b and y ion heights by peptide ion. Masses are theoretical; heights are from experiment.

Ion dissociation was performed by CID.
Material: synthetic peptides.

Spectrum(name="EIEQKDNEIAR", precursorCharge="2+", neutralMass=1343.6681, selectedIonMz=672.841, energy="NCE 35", masses=np.array([243.134,246.156,359.180,359.240,372.177,372.182,423.227,429.204,487.257,488.283,500.235,550.267,551.778,602.326,608.320,628.330,717.353,743.357,845.448,857.400,973.506,986.443,1099.527,1102.549,1170.564]), heights=np.array([0.032,0.102,0.206,0.206,0.055,0.055,0.068,0.004,0.393,0.130,0.051,0.004,0.266,0.546,0.524,0.068,1.000,0.149,0.627,0.035,0.328,0.093,0.026,0.145,0.043]), ion=["b2","y2","y6²⁺","y3","b3","b6²⁺","y7²⁺","b7²⁺","y8²⁺","y4","b4","b9²⁺","y9²⁺","y5","y10²⁺","b5","y6","b6","y7","b7","y8","b8","b9","y9","b10"])

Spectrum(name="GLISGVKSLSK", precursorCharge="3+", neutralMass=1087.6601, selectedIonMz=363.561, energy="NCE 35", masses=np.array([147.113,171.113,174.118,217.634,234.145,281.682,284.197,328.211,331.216,347.229,359.727,371.229,403.243,428.250,428.269,434.261,459.785,471.785,516.327,527.319,562.356,655.414,661.424,718.446,742.446,805.478,855.530]), heights=np.array([0.002,0.076,0.001,0.001,0.001,0.003,0.011,0.004,0.009,0.002,0.001,0.003,0.107,0.001,0.001,0.006,1.000,0.001,0.002,0.001,0.002,0.001,0.001,0.001,0.001,0.001,0.001]), ion=["y1","b2","y3²⁺","y4²⁺","y2","y5²⁺","b3","b7²⁺","y6²⁺","y3","y7²⁺","b4","y8²⁺","b5","b9²⁺","y4","y9²⁺","b10²⁺","y10²⁺","b6","y5","b7","y6","y7","b8","y8","b9"])

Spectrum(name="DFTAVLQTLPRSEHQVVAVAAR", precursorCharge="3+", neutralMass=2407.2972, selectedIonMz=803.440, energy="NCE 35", masses=np.array([244.153,246.156,263.103,317.193,343.221,364.150,407.251,416.262,435.187,475.780,487.299,534.256,540.301,586.367,647.340,665.362,685.436,710.394,729.883,766.936,775.398,798.412,813.494,817.460,862.442,876.446,881.490,911.976,938.032,950.553,987.566,989.530,997.029,1023.084,1046.563,1073.608,1079.596,1082.081,1086.583,1117.600,1166.628,1242.684,1322.729,1329.716,1419.781,1458.759,1595.818]), heights=np.array([0.005,0.012,0.024,0.022,0.013,0.023,0.007,0.028,0.054,0.053,0.062,0.080,0.014,0.096,0.102,0.047,0.128,0.412,0.026,0.375,0.171,0.001,0.073,0.421,0.150,0.072,0.558,0.163,1.000,0.119,0.375,0.075,0.053,0.273,0.050,0.211,0.030,0.052,0.020,0.055,0.030,0.010,0.005,0.006,0.002,0.014,0.003]), ion=["y5²⁺","y2","b2","y3","y7²⁺","b3","y8²⁺","y4","b4","y9²⁺","y5","b5","y10²⁺","y6","b6","b12²⁺","y7","y13²⁺","b13²⁺","y14²⁺","b7","b14²⁺","y8","y15²⁺","b15²⁺","b8","y16²⁺","b16²⁺","y17²⁺","y9","y18²⁺","b9","b18²⁺","y19²⁺","b19²⁺","y20²⁺","y10","b20²⁺","b10","b21²⁺","y11","b11","y12","b12","y13","b13","b14"])

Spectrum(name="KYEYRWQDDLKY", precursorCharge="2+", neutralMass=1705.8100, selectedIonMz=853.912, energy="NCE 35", masses=np.array([292.166,310.176,391.190,421.208,423.260,484.230,527.759,538.287,562.280,584.271,585.272,642.786,643.812,653.314,699.328,708.333,740.373,763.375,781.373,789.865]), heights=np.array([0.011,0.046,0.001,0.023,0.093,0.003,0.009,0.085,0.005,0.015,0.038,0.155,0.027,0.029,0.334,0.031,0.052,1.000,0.021,0.074]), ion=["b2","y2","y6²⁺","b3","y3","y7²⁺","b7²⁺","y4","y8²⁺","b4","b8²⁺","b9²⁺","y9²⁺","y5","b10²⁺","y10²⁺","b5","b11²⁺","y6","y11²⁺"])

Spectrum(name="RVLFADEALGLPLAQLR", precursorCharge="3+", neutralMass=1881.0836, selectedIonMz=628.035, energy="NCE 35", masses=np.array([185.134,208.634,244.153,256.177,288.203,349.221,351.700,369.261,405.763,416.222,416.262,434.274,451.740,487.299,490.816,508.282,516.329,526.335,536.793,587.366,590.856,593.335,600.383,641.861,648.370,697.436,698.403,702.393,733.922,797.951,810.520,831.436,854.493,863.499,867.541,902.473,980.625,1015.557,1051.662,1072.579,1185.663,1594.895]), heights=np.array([0.004,0.001,0.002,0.003,0.014,0.220,0.001,0.004,0.029,0.039,0.039,0.025,0.053,0.076,0.027,0.153,0.006,0.011,0.290,0.011,0.014,1.000,0.078,0.014,0.006,0.876,0.321,0.006,0.065,0.044,0.053,0.016,0.056,0.001,0.182,0.075,0.012,0.024,0.001,0.161,0.072,0.001]), ion=["b3²⁺","y3²⁺","y4²⁺","b2","y2","y6²⁺","b6²⁺","b3","y7²⁺","b7²⁺","y3","y8²⁺","b8²⁺","y4","y9²⁺","b9²⁺","b4","y10²⁺","b10²⁺","b5","y11²⁺","b11²⁺","y5","b12²⁺","y12²⁺","y6","b13²⁺","b6","b14²⁺","b15²⁺","y7","b7","b16²⁺","y16²⁺","y8","b8","y9","b9","y10","b10","b11","b15"])

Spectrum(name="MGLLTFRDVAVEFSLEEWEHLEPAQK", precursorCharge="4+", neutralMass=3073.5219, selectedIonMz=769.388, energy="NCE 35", masses=np.array([302.153,346.208,379.861,411.727,415.237,422.875,443.261,465.889,476.248,516.285,517.279,532.595,552.797,569.288,572.304,581.618,602.331,624.632,633.809,657.655,663.353,666.853,681.334,685.388,698.331,714.357,740.387,752.699,754.873,783.903,797.388,798.389,822.447,871.923,887.438,904.966,910.448,925.133,934.127,934.482,936.444,962.827,969.487,976.813,981.834,985.978,1021.497,1033.550,1062.527,1104.587,1137.569,1195.578,1203.655,1316.641,1332.698,1365.168,1479.766]), heights=np.array([0.091,0.018,0.011,0.055,0.044,0.017,0.116,0.018,0.012,0.045,0.148,0.010,0.262,0.105,0.017,0.122,0.236,0.144,0.108,0.249,0.073,0.448,0.050,0.104,0.529,0.098,0.271,0.536,0.548,0.069,0.018,0.811,0.040,1.000,0.031,0.056,0.005,0.401,0.078,0.078,0.789,0.155,0.028,0.082,0.544,0.405,0.369,0.166,0.022,0.199,0.022,0.010,0.120,0.030,0.014,0.014,0.007]), ion=["b3","y3","y9³⁺","y7²⁺","b4","y10³⁺","y4","y11³⁺","y8²⁺","b5","b9²⁺","y13³⁺","b10²⁺","y9²⁺","y5","y14³⁺","b11²⁺","y15³⁺","y10²⁺","y16³⁺","b6","b12²⁺","y17³⁺","y6","y11²⁺","y18³⁺","b13²⁺","y19³⁺","y12²⁺","b14²⁺","b20³⁺","y13²⁺","y7","y14²⁺","y22³⁺","b16²⁺","b23³⁺","y23³⁺","b24³⁺","b8","y15²⁺","y24³⁺","b17²⁺","b25³⁺","y25³⁺","y16²⁺","y17²⁺","b9","b18²⁺","b10","y9","b20²⁺","b11","b22²⁺","b12","b23²⁺","b13"])

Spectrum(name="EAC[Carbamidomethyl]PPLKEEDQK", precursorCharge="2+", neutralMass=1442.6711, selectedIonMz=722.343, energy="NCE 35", masses=np.array([275.171,361.118,388.693,390.198,445.235,458.170,493.761,519.241,542.288,555.223,585.261,622.303,648.284,657.822,668.307,776.378,796.402,889.463,925.445,986.515,1054.487,1083.568,1169.514,1243.599,1297.573]), heights=np.array([0.334,0.294,0.020,0.082,0.005,0.010,0.088,0.130,0.559,0.007,0.046,0.479,0.176,0.263,0.337,0.068,0.018,0.056,0.086,0.191,0.131,1.000,0.700,0.044,0.110]), ion=["y2","b3","y6²⁺","y3","y7²⁺","b4","y8²⁺","y4","y9²⁺","b5","b10²⁺","y10²⁺","y5","y11²⁺","b6","y6","b7","y7","b8","y8","b9","y9","b10","y10","b11"])

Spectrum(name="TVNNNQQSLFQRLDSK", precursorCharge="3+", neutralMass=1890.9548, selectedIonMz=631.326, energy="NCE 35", masses=np.array([201.123,234.145,309.682,315.166,349.172,373.711,429.209,447.246,462.256,503.788,543.252,547.304,611.333,618.357,671.311,675.362,732.384,746.416,772.402,789.405,799.369,829.916,846.427,873.432,895.961,999.485,1006.568,1093.600,1146.554,1274.612]), heights=np.array([0.035,0.021,0.001,0.007,0.006,0.003,0.005,0.008,0.003,0.007,0.004,0.019,0.021,0.004,0.005,0.025,0.037,0.002,0.003,0.065,0.059,0.068,1.000,0.003,0.004,0.001,0.001,0.002,0.001,0.001]), ion=["b2","y2","y5²⁺","b3","y3","y6²⁺","b4","y7²⁺","y4","y8²⁺","b5","y9²⁺","y10²⁺","y5","b6","y11²⁺","y12²⁺","y6","b13²⁺","y13²⁺","b7","b14²⁺","y14²⁺","b15²⁺","y15²⁺","b9","y8","y9","b10","b11"])

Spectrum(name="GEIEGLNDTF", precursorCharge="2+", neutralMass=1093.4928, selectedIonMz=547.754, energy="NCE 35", masses=np.array([166.086,187.071,267.134,300.155,382.161,429.198,486.219,496.204,599.304,609.288,666.309,713.346,795.352,828.373,908.436,929.421]), heights=np.array([0.087,0.015,0.054,0.058,0.150,0.149,0.042,0.881,1.000,0.026,0.224,0.143,0.122,0.021,0.016,0.183]), ion=["y1","b2","y2","b3","y3","b4","b5","y4","b6","y5","y6","b7","y7","b8","y8","b9"])

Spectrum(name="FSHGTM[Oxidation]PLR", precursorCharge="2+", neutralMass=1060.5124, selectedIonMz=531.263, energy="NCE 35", masses=np.array([175.119,215.098,235.108,288.203,317.173,339.139,345.684,372.167,385.256,387.666,414.213,429.188,444.208,457.729,633.339,677.271,690.360,774.324,827.419,887.408,914.451]), heights=np.array([0.022,0.004,0.009,0.022,0.002,0.001,0.003,0.076,0.060,0.005,1.000,0.031,0.012,0.097,0.052,0.030,0.232,0.007,0.033,0.031,0.037]), ion=["y1","b4²⁺","b2","y2","y5²⁺","b6²⁺","y6²⁺","b3","y3","b7²⁺","y7²⁺","b4","b8²⁺","y8²⁺","y5","b6","y6","b7","y7","b8","y8"])

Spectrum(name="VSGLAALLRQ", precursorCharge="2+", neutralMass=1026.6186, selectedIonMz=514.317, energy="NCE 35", masses=np.array([147.076,187.108,244.129,303.178,336.214,357.213,392.756,416.262,421.266,428.250,441.282,464.782,499.287,529.346,600.383,612.372,671.420,725.456,784.504,841.525,881.557,928.557]), heights=np.array([0.007,0.043,0.031,0.303,0.001,0.139,0.003,0.337,0.013,0.232,1.000,0.018,0.166,0.241,0.400,0.252,0.446,0.225,0.023,0.123,0.468,0.028]), ion=["y1","b2","b3","y2","y6²⁺","b4","y7²⁺","y3","y8²⁺","b5","b9²⁺","y9²⁺","b6","y4","y5","b7","y6","b8","y7","y8","b9","y9"])

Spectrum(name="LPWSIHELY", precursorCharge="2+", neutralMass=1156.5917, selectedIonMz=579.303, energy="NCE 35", masses=np.array([182.081,211.144,281.137,295.165,367.703,381.195,397.223,424.208,432.224,474.235,484.255,488.766,522.761,561.267,597.340,674.351,734.398,761.383,863.441,947.462,976.525,1044.515]), heights=np.array([0.100,0.054,0.001,0.121,0.039,0.004,0.081,0.026,0.774,0.151,0.032,0.808,1.000,0.136,0.024,0.034,0.112,0.133,0.278,0.232,0.177,0.063]), ion=["y1","b2","y4²⁺","y2","b6²⁺","y6²⁺","b3","y3","b7²⁺","y7²⁺","b4","b8²⁺","y8²⁺","y4","b5","y5","b6","y6","b7","y7","b8","y8"])

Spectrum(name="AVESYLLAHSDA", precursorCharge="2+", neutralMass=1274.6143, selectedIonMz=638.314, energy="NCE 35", masses=np.array([205.082,292.114,300.155,307.151,387.187,429.173,445.224,488.740,492.761,500.210,550.251,553.262,593.791,602.796,613.294,663.335,726.378,776.419,847.456,889.441,976.473,984.515,1071.547,1105.516,1186.574,1204.584]), heights=np.array([0.006,0.030,0.024,0.001,0.016,0.110,0.002,0.028,0.086,0.142,0.046,0.041,1.000,0.012,0.155,0.124,0.116,0.119,0.111,0.032,0.055,0.096,0.032,0.055,0.018,0.001]), ion=["y2","y3","b3","y6²⁺","b4","y4","y8²⁺","y9²⁺","b9²⁺","y5","b5","y10²⁺","b11²⁺","y11²⁺","y6","b6","y7","b7","b8","y8","y9","b9","b10","y10","b11","y11"])